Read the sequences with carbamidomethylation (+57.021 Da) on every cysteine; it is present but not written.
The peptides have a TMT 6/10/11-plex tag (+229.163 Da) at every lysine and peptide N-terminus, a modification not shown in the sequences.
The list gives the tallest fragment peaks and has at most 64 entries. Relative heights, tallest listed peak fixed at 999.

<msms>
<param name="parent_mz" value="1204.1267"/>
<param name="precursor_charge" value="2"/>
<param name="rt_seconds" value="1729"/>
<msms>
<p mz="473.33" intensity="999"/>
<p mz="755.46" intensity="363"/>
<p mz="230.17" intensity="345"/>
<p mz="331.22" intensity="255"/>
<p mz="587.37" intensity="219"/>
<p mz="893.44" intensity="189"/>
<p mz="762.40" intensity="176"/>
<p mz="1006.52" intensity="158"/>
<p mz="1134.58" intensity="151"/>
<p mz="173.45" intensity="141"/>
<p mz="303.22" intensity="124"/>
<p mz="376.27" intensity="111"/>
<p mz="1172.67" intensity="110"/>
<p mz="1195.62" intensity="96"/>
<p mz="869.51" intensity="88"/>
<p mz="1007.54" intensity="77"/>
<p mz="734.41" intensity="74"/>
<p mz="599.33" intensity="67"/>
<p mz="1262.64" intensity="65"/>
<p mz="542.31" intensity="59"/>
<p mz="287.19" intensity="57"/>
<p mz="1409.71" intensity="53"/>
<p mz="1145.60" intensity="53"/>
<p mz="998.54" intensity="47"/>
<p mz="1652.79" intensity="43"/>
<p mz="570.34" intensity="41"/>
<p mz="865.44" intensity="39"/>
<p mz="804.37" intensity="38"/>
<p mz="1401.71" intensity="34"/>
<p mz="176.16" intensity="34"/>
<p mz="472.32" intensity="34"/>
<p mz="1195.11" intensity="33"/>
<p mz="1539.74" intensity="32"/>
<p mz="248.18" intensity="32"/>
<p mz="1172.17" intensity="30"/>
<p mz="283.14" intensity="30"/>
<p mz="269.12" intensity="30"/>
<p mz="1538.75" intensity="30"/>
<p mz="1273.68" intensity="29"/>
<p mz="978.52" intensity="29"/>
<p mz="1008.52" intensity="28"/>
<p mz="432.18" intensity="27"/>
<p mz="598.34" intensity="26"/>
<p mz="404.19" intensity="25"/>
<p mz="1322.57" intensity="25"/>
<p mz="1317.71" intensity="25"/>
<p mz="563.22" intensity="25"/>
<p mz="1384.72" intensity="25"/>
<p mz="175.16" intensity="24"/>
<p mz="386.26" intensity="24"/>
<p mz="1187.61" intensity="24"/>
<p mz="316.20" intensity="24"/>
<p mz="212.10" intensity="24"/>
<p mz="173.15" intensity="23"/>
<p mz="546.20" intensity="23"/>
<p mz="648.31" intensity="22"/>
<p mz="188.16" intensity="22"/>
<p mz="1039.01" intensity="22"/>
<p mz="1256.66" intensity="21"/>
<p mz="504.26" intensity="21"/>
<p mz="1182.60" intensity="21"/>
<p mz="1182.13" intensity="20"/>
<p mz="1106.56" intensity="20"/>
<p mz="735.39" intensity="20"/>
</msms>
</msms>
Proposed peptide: TPNGYMLQQFENPANPK
Confidence in the match: very strong, 99%
Mods: only the fixed ones; Theoretical neutral mass: 2406.2408 Da; Mass error: -0.8 ppm; Intensity explained: 82%; Bond coverage: 14 of 16; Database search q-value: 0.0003; Neutral mass: 2406.239 Da; Residues whose order the peaks leave open: P2-N3, P13-A14
Fragment matches:
473.33: y2
755.46: y5
230.17: intact tag
331.22: b1
587.37: y3
893.44: b6
762.40: b5
1006.52: b7
1134.58: b8
303.22: a1
376.27: y1
1195.62: precursor-NH3++
869.51: y6
734.41: a5
599.33: b4
1262.64: b9
542.31: b3
1409.71: b10
1145.60: y8
998.54: y7
1652.79: b12
570.34: y3-NH3
865.44: a6
1401.71: y10
1195.11: precursor-H2O++
1539.74: b11 M+1
283.14: internal NPA
269.12: internal PNG
1538.75: b11
1273.68: y9
978.52: a7
432.18: internal PNGY
404.19: internal QQF
563.22: internal PNGYM
1384.72: y10-NH3
212.10: internal PN
1039.01: y16++
1256.66: y9-NH3

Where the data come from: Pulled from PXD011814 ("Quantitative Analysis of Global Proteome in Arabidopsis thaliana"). organism=Arabidopsis thaliana. Recorded for this sample: material: seedling. Digested with trypsin. Instrument: Q Exactive (fragmentation by HCD).